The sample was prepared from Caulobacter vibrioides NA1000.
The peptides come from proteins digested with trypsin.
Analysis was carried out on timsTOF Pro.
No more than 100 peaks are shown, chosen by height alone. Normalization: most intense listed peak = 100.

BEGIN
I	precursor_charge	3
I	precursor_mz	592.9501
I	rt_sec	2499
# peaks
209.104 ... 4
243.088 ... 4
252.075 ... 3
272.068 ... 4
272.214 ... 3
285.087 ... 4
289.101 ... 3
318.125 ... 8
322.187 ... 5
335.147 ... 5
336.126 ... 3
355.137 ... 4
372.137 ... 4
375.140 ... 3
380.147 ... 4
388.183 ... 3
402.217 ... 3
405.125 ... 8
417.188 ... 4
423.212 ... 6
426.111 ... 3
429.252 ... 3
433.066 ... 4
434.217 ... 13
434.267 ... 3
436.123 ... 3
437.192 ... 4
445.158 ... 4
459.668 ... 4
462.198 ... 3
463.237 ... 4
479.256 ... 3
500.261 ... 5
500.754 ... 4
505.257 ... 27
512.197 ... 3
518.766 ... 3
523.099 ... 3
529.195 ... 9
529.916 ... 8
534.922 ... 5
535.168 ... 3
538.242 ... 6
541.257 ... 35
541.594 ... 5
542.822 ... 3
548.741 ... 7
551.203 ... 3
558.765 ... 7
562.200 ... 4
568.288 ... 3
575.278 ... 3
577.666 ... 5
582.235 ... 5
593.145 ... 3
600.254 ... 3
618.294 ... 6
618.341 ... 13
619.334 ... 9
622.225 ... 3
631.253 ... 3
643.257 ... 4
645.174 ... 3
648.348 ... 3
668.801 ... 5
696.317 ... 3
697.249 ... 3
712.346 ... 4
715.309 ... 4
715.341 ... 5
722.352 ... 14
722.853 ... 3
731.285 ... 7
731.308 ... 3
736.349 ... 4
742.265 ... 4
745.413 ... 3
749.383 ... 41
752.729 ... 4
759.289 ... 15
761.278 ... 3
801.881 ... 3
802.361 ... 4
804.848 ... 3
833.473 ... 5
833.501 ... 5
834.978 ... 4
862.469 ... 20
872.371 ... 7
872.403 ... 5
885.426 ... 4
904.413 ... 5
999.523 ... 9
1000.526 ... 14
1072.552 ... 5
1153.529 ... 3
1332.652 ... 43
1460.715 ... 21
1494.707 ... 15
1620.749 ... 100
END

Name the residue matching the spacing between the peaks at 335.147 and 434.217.
The interval measures 99.070 and matches valine (V), residue mass 99.068.

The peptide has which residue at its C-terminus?
R (arginine).

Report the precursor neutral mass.
1775.828 Da = 3 × (m/z − 1.00728).

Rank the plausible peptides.
GVC(cam)QDFAHIMLAVC(cam)R
Confidence in the match: 0.99
Close rivals: -

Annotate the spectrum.
209.104 -> int(AH); 318.125 -> y2-NH3; 322.187 -> int(AHI); 335.147 -> y2; 417.188 -> y3-NH3; 429.252 -> int(IMLA); 434.217 -> y3; 462.198 -> int(QDFA); 500.261 -> y8²⁺; 505.257 -> y4; 618.341 -> y5; 722.352 -> y12-NH3²⁺; 722.853 -> y12-NH3²⁺ 13C; 749.383 -> y6; 761.278 -> b7-NH3; 801.881 -> b14²⁺; 802.361 -> y13-NH3²⁺; 862.469 -> y7; 999.523 -> y8; 1332.652 -> y11; 1460.715 -> y12; 1620.749 -> y13

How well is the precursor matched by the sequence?
The calculated m/z is 592.9496, so the error is +0.9 ppm.

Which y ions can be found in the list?
y2, y3, y4, y5, y6, y7, y8, y11, y12 and y13.

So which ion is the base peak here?
The ion observed at m/z 1620.749 is y13. It represents the last 13 residues (CQDFAHIMLAVCR), charge 1+.

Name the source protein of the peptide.
Transglutaminase-like enzyme (CCNA_01672, A0A0H3C8M8), residues 179 to 193.